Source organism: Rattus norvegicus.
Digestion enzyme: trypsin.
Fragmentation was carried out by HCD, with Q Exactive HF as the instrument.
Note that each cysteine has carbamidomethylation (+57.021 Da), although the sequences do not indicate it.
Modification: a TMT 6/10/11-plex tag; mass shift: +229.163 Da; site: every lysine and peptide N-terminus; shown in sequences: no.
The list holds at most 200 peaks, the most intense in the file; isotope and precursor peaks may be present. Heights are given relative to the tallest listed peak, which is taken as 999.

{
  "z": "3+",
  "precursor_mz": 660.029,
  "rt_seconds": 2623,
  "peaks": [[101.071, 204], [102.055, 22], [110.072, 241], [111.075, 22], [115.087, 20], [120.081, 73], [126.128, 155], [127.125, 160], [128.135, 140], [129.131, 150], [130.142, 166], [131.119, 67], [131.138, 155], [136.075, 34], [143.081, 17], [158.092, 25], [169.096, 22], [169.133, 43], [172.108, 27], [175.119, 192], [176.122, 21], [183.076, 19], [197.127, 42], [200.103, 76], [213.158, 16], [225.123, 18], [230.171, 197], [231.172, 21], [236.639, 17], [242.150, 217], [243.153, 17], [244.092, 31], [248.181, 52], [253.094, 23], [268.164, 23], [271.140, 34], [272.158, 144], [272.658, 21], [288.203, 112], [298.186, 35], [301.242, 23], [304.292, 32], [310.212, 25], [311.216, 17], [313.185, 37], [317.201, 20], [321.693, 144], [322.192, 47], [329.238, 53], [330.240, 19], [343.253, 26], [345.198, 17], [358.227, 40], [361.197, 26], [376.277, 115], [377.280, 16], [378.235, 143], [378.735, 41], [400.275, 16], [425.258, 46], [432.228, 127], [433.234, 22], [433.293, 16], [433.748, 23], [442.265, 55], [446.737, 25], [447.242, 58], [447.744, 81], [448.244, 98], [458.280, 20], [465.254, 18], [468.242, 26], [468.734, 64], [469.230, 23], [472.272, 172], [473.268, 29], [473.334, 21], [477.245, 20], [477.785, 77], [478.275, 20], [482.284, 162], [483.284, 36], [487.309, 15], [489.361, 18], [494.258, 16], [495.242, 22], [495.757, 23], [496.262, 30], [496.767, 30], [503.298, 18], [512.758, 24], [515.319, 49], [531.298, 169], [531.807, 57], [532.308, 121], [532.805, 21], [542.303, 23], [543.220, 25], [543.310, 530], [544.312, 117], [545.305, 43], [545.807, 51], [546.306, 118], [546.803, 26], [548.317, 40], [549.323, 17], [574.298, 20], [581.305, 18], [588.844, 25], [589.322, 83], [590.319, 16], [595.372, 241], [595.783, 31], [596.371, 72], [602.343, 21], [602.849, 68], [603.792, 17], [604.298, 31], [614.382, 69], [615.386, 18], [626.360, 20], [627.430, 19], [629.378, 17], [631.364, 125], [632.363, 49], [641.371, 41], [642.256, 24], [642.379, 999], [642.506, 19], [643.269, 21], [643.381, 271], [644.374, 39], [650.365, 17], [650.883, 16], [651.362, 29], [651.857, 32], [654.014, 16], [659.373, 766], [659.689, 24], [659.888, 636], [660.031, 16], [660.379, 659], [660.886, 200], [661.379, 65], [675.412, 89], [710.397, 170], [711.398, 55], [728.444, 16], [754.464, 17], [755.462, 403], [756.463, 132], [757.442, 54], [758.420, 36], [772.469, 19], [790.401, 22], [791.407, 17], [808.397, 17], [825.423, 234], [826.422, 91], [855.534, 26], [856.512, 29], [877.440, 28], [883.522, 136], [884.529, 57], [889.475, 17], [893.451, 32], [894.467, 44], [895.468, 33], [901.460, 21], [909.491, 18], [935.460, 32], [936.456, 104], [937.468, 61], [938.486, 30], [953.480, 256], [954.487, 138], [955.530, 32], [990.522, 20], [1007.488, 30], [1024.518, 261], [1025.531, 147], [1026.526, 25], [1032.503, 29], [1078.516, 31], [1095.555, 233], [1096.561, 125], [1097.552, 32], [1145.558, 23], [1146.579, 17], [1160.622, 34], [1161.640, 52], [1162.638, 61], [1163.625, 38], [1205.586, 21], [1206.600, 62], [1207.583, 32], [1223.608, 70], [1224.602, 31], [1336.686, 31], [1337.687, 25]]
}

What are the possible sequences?
QNAVLQAAQDDLGHLR
How sure: high

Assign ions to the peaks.
101.071  imm Q
110.072  imm H
111.075  imm H iso1
115.087  internal AA-CO
126.128  reporter
127.125  reporter
128.135  reporter
129.131  reporter
130.142  reporter
131.138  reporter
143.081  internal AA
158.092  y1-NH3
172.108  internal QA-CO
175.119  y1
176.122  y1 iso1
200.103  internal QA
230.171  whole tag
231.172  whole tag iso1
242.150  internal LQ
243.153  internal LQ iso1
244.092  internal QD
271.140  internal QAA
288.203  y2
298.186  y5++
313.185  internal LQA
358.227  b1
425.258  y3
465.254  y4-NH3
468.242  y8-H2O++
468.734  y8-NH3++
472.272  b2
477.245  y8++
482.284  y4
483.284  y4 iso1
512.758  y9++
515.319  a3
543.310  b3
544.312  b3 iso1
595.372  y5
596.371  y5 iso1
603.792  y11-NH3++
614.382  a4
615.386  a4 iso1
642.379  b4
643.381  b4 iso1
660.031  precursor+++
710.397  y6
711.398  y6 iso1
755.462  b5
756.463  b5 iso1
808.397  y7-NH3
825.423  y7
826.422  y7 iso1
883.522  b6
884.529  b6 iso1
935.460  y8-H2O
936.456  y8-NH3
937.468  y8-NH3 iso1
953.480  y8
954.487  y8 iso1
1007.488  y9-NH3
1024.518  y9
1095.555  y10
1096.561  y10 iso1
1223.608  y11
1224.602  y11 iso1
1336.686  y12
1337.687  y12 iso1

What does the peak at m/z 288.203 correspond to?
m/z 288.203 is y2: the last 2 residues (LR), charge 1+.

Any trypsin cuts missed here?
There are none.

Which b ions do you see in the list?
b1, b2, b3, b4, b5 and b6.

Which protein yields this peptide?
Rab GTPase-binding effector protein 1 (Rabep1, O35550), residues 60 to 75.